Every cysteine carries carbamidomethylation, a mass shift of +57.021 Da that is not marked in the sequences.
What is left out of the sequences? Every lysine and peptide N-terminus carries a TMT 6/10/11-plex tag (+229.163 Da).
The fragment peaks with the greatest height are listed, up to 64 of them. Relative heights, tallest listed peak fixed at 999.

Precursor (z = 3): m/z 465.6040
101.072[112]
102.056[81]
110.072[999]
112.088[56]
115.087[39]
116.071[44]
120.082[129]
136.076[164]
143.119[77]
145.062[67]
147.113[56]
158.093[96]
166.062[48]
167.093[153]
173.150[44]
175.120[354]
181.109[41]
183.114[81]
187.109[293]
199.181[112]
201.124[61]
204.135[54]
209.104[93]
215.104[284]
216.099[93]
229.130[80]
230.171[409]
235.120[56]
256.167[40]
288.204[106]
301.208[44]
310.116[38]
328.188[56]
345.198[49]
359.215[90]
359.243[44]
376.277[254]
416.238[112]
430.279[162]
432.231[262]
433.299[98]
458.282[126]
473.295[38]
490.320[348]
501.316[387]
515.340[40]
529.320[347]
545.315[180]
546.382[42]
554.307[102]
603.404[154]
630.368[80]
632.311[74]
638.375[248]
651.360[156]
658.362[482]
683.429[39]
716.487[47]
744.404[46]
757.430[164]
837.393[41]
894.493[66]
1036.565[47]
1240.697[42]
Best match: EVAEVHAAIAR (99%)
Theoretical neutral mass: 1393.7881 Da | Error: +1.5 ppm | Bonds covered: 9 of 10 | From protein: Glycerate kinase (ttuD1, Q0K5R2) | Protein positions: 305-315 | Taxon: Cupriavidus necator | Precursor neutral mass: 1393.790 Da | Residues whose order the peaks leave open: I9-A10
Peaks accounted for: 110.072 imm. H | 658.362 b4 | 230.171 intact tag | 501.316 y5 | 175.120 y1 | 529.320 b3 | 638.375 y6 | 757.430 b5 | 430.279 y4 | 458.282 b2 | 158.093 y1-NH3 | 209.104 internal HA | 359.215 b1 | 102.056 imm. E | 630.368 a4 | 229.130 y2-NH3 | 894.493 b6 | 112.088 imm. R-NH3 | 1036.565 b8 | 359.243 y3 | 181.109 internal HA-CO | 256.167 internal AAI

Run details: The sample originates from Cupriavidus necator H16. Sample conditions: strain: H16; material: cells. The digesting enzyme was trypsin. Instrument used: Q Exactive. These are deconvoluted peaks, so an ion of higher charge, the precursor included, can appear at its 1+ m/z.